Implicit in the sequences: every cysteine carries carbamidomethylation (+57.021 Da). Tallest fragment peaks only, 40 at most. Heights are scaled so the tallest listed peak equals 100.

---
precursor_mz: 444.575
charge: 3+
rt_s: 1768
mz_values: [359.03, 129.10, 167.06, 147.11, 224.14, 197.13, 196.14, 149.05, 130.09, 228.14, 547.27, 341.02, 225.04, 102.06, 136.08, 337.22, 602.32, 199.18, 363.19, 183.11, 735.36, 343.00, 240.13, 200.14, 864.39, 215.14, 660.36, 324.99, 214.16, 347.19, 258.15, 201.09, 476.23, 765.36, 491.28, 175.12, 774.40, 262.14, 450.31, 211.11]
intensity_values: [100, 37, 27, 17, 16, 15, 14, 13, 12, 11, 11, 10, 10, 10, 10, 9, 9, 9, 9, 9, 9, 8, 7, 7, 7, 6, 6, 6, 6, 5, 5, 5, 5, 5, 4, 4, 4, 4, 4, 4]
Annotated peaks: 102.06 is immonium E; 129.10 is y1-H2O; 130.09 is y1-NH3; 147.11 is y1; 214.16 is a2; 224.14 is b2-H2O; 262.14 is y2; 337.22 is b3-H2O; 363.19 is y3; 450.31 is b4-H2O; 491.28 is y4; 602.32 is y10++; 735.36 is y6; 864.39 is y7
What it could be:
1. QLILEDEKTDK, probability 99%
Molecular formula: C57H98N14O22 | Calculated monoisotopic mass: 1330.6980 Da | Cleavages seen: 7 of 10 | Source protein: Guanylate cyclase domain-containing protein (HMPREF9195_00536, A0AA87NSV4) | Residues the ladder does not order: D6-E7
Likely interfering peptide: LNIAEAEK (2+, m/z 444.25): 228.14 is b2; 347.19 is y3; 476.23 is y4; 547.27 is y5; 660.36 is y6

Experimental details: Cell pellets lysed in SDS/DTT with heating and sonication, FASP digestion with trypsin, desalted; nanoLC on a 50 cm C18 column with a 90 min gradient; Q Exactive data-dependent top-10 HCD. Conditions of this sample: organism: Treponema sp. T19; material: cell pellet. Protease used: trypsin. Measurements were performed with Q Exactive as the instrument.